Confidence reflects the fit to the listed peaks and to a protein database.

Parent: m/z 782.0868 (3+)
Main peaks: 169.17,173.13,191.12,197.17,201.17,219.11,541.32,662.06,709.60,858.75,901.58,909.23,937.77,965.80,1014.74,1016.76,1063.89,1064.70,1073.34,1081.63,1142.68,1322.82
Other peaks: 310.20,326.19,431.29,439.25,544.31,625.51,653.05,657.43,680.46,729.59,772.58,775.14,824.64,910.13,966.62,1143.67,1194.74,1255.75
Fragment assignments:
ion	m/z
y3 +KQR	431.29
y4 +I	544.31
y5 +I	657.43
y6 +D	772.58
y7 +E	901.58
y8 +L	1014.74
y9 +Q	1142.68
y10 +L	1255.75
y12²⁺ +TT	729.59
y14²⁺ +EE	858.75
y15²⁺ +T	909.23
y16²⁺ +I	965.80
y18²⁺ +PV	1063.89
y18³⁺	709.60
b2 +M[+15.9949]A	219.11
b2-H2O	201.17
a2	191.12
y9 isotope	1143.67
Candidate: M[+15.9949]APVITEETTLQLEDIIKQR
Estimated confidence: 0.99
PTMs: oxidation on M1
Molecular formula: C101H174N26O35S
Theoretical neutral mass: 2343.2356 Da
Precursor mass error: +1.3 ppm
Backbone bonds with an ion: 13 of 19
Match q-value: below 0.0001
Source protein: U3 small nucleolar ribonucleoprotein protein MPP10 (MPHOSPH10, O00566)
Residues: 413-432
Measured neutral mass: 2343.239 Da
Order taken from the database: M1-A2, P3-V4, K18-R20

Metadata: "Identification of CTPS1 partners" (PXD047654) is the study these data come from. Sample origin: Homo sapiens. Recorded for this sample: strain: HEK293T; material: cells; extract: GFP-Trap immunoprecipitate, on-bead tryptic digest. The enzyme used for digestion was trypsin. Instrument: Orbitrap Fusion, HCD. Low-resolution MS/MS; allow 0.5 m/z on fragment masses.